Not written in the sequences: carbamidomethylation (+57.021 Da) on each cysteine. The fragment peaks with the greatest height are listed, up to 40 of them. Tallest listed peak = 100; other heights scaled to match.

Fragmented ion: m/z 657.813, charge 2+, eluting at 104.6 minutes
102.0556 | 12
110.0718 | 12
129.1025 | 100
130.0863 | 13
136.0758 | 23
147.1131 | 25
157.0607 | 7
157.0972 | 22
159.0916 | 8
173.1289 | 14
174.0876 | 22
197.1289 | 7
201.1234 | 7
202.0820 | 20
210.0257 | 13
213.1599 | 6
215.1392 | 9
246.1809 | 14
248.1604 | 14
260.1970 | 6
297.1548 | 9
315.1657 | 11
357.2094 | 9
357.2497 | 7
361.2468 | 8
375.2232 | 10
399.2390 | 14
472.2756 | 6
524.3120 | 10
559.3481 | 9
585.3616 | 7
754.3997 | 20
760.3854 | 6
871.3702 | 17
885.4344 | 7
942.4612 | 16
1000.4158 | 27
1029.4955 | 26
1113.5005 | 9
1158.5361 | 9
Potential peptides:
- GVESGMTEYITK | 99%
Modifications: none | Chemical formula: C56H91N13O21S | Calculated monoisotopic mass: 1313.6173 Da | Share of listed intensity explained: 54% | Cleavages seen: 9 of 11 | Source protein: Sensor histidine kinase CheAY (cheAY, O25153) | Organism: Helicobacter pylori | Precursor neutral mass: 1313.611 Da
Peak assignments:
129.1025: a2
1029.4955: y9
147.1131: y1
136.0758: imm. Y
157.0972: b2
754.3997: y6
942.4612: y8
248.1604: y2
130.0863: y1-NH3
102.0556: imm. E
524.3120: y4
1158.5361: y10
215.1392: internal IT
361.2468: y3
197.1289: internal IT-H2O
885.4344: y7

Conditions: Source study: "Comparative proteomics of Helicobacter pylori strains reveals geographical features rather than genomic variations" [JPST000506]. Protease for the digest: trypsin.